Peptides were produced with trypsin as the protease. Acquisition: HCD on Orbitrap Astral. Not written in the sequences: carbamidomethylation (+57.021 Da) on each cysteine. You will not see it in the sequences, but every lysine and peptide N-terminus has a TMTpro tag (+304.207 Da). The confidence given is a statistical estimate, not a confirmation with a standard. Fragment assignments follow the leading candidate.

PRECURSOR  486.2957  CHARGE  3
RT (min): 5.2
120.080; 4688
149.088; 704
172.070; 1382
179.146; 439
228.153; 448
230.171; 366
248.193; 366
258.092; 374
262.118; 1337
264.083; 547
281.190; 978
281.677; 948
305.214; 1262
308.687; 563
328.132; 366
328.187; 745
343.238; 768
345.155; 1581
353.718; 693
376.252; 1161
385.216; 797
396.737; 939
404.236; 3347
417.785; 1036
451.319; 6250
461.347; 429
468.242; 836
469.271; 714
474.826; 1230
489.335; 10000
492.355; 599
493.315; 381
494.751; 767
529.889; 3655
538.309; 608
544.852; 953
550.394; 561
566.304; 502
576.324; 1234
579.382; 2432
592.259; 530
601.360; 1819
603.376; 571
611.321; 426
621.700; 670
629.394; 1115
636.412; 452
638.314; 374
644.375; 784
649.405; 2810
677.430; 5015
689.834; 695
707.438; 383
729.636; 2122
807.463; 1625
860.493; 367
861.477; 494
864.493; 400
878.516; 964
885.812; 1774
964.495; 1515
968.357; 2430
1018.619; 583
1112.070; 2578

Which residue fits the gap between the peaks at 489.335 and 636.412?
Difference 147.077, in line with phenylalanine (F) (residue mass 147.068).

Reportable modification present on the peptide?
None.

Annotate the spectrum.
| m/z | ion |
|---|---|
| 489.335 | b2 |
| 451.319 | y1 |
| 120.080 | immonium F |
| 579.382 | y2 |
| 807.463 | b5 |
| 305.214 | whole tag |
| 376.252 | b1 |
| 878.516 | b6 |
| 281.677 | y2-17^2 |
| 861.477 | b6-17 |
| 636.412 | b3 |
| 461.347 | a2 |
| 707.438 | y4 |
| 860.493 | b6-18 |

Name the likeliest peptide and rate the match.
ALFNGAQK (confident, 99%)

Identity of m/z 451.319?
Assignment for m/z 451.319: y1, i.e. the last residue (K), charge 1+.